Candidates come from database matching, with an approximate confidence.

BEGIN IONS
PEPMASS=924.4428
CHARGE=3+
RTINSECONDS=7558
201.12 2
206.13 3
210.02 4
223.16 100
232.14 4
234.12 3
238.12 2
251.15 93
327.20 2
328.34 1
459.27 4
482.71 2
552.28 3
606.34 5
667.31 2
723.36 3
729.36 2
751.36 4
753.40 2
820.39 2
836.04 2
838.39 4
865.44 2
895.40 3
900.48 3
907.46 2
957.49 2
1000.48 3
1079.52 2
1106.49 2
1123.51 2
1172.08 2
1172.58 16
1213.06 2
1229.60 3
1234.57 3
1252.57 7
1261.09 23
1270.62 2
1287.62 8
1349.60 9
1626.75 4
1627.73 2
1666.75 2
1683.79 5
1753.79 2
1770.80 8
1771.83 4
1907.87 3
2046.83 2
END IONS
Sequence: HLPGTVGMAHSGPNQN(deam)GSQFFFNLGR
Confidence: fairly high
Modifications: deamidation on N16
Monoisotopic mass: 2770.3034 Da
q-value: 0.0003
Observed mass: 2770.307 Da
Order not fixed by the main ion series: H1-L2, P3-A9, P13-Q15, G17-Q19, N23-L24, G25-R26
Ion assignments: 232.14 y2; 459.27 y4; 606.34 y5; 753.40 y6; 900.48 y7; 1172.58 y10; 1287.62 y11; 1626.75 y14; 1683.79 y15; 1770.80 y16; 1907.87 y17; 1261.09 y24^2+; 251.15 b2; 1666.75 y15-NH3; 1753.79 y16-NH3; 1252.57 y24-NH3^2+; 223.16 a2; 201.12 internal TV

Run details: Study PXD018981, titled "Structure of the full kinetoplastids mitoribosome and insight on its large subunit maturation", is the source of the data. The study covers Leishmania tarentolae and Trypanosoma cruzi cruzi. Protein digestion was performed with trypsin. Acquisition instrument: Q Exactive.